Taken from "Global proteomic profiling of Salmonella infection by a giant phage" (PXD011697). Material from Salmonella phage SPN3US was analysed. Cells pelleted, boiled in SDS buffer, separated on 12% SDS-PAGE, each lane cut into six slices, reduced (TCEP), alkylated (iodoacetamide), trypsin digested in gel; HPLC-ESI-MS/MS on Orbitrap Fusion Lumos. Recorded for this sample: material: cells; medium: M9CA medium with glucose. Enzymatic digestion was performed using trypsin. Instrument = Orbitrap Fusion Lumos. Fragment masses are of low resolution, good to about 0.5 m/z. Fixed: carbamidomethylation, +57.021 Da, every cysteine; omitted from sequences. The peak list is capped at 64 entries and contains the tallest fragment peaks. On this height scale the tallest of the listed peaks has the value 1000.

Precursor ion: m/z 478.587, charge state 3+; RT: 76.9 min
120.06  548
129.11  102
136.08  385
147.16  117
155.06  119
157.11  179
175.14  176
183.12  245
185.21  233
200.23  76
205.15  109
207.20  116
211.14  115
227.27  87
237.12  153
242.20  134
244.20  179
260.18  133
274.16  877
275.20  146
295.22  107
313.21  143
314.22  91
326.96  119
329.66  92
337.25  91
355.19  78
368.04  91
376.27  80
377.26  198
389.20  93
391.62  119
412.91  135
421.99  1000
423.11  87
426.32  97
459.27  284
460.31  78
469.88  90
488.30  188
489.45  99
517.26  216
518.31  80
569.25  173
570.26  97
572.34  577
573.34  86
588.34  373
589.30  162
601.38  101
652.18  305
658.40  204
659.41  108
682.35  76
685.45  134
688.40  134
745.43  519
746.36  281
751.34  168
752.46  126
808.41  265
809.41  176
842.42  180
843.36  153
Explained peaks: 147.16: y1 | 260.18: y2 | 459.27: y4 | 572.34: y5 | 685.45: y6 | 295.22: b2 | 652.18: b5 | 488.30: b8++ | 129.11: y1-H2O | 242.20: y2-H2O | 120.06: imm F | 460.31: y4 isotope | 573.34: y5 isotope
Top candidate: M(+15.99)FQDNPLLAQLK
Estimated confidence: 99%
Alternative assignments: n/a
Modifications: oxidation on M1
Calculated monoisotopic mass: 1432.7384 Da
Share of listed intensity explained: 23%
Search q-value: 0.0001
Order not fixed by the main ion series: M1-F2, Q3-N5, A9-Q10